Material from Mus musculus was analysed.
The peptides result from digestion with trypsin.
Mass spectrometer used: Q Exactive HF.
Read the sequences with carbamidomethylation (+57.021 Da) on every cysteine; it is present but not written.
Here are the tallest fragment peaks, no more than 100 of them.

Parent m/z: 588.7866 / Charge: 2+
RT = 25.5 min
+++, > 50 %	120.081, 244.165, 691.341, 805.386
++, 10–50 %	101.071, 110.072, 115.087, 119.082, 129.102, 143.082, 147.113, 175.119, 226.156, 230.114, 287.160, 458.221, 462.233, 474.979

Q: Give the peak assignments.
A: 147.11 y1 +K, 244.17 y2 +P, 462.23 y4 +SM, 691.34 y6 +TQ, 805.39 y7 +N, 143.08 b2 +AA, 129.10 y1-18, 226.16 y2-18, 458.22 y8-18^2, 115.09 a2, 230.11 int TQ, 101.07 imm. Q

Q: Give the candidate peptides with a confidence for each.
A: AATQNTQSMPK, probability 0.99

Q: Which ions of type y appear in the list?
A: y1, y2, y4, y6 and y7.

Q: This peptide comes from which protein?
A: ATP-dependent DNA helicase Q4 (Recql4, Q75NR7), residues 86 to 96.

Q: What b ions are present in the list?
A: b2.